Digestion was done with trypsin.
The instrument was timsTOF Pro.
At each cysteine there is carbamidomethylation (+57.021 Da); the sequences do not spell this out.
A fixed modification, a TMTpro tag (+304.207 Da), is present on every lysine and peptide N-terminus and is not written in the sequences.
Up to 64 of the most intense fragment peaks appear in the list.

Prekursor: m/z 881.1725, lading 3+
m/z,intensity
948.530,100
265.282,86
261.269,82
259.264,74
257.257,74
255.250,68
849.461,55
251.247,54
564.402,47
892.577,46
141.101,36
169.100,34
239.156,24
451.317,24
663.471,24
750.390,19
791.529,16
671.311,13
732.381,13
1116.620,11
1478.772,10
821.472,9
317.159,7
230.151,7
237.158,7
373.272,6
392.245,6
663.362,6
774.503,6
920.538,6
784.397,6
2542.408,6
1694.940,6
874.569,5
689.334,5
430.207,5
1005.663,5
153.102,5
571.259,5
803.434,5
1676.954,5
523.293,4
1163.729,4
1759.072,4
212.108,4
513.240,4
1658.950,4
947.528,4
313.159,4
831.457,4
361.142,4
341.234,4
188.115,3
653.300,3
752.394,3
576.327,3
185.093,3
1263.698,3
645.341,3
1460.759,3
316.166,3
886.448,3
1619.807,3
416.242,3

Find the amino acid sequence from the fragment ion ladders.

Neutral precursor mass: 2640.496 Da, from m/z 881.1725 at charge 3+.

With water plus a proton (19.018) as the starting point, the y ladder from the C-terminus reads:
y1 451.317: +432.299 = K(+304.21)
y2 564.402: +113.085 = L/I
y3 663.471: +99.069 = V
y4 791.529: +128.058 = Q
y5 892.577: +101.048 = T
y6 1005.663: +113.086 = L/I
y8 1163.729: +158.066 = tentatively A + S, or G + T, order unknown
From the final y ion to the whole peptide (MH+): 1477.77 = a gap, left open

Reading the b ions from the N-terminus, with a proton (1.007) as the start:
b1 392.245: +391.238 = S with the terminal +304.21
b3 576.327: +184.082 = tentatively P + S, order unknown
b4 663.362: +87.035 = S
b5 750.390: +87.028 = S
b6 849.461: +99.071 = V
b7 948.530: +99.069 = V
b9 1116.620: +168.090 = tentatively A + P, order unknown
b10 1263.698: +147.078 = F
b12 1478.772: +215.074 = tentatively N + T, or Q + S, order unknown

Combined: S[184.082 Da]SSVV[168.090 Da]F[215.074 Da][158.066 Da]LTQVLK. These steps give only the mass of each gap. Leu and Ile weigh the same, so both are written L.

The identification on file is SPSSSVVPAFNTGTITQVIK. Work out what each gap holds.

PS accounts for the 184.082 gap (calc. 184.085).
PA accounts for the 168.090 gap (calc. 168.090).
NT accounts for the 215.074 gap (calc. 215.091).
GT accounts for the 158.066 gap (calc. 158.069).
The peptide's calculated mass is 2640.498 Da.

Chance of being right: 99%
Assignments:
451.317,y1
564.402,y2
663.471,y3
791.529,y4
892.577,y5
1005.663,y6
1163.729,y8
392.245,b1
576.327,b3
663.362,b4
750.390,b5
849.461,b6
948.530,b7
1116.620,b9
1263.698,b10
1478.772,b12
774.503,y4-NH3
874.569,y5-H2O
1676.954,y13-NH3
732.381,b5-H2O
831.457,b6-H2O
1460.759,b12-H2O
1619.807,b14-NH3
821.472,a6
920.538,a7
316.166,internal PAF
430.207,internal PAFN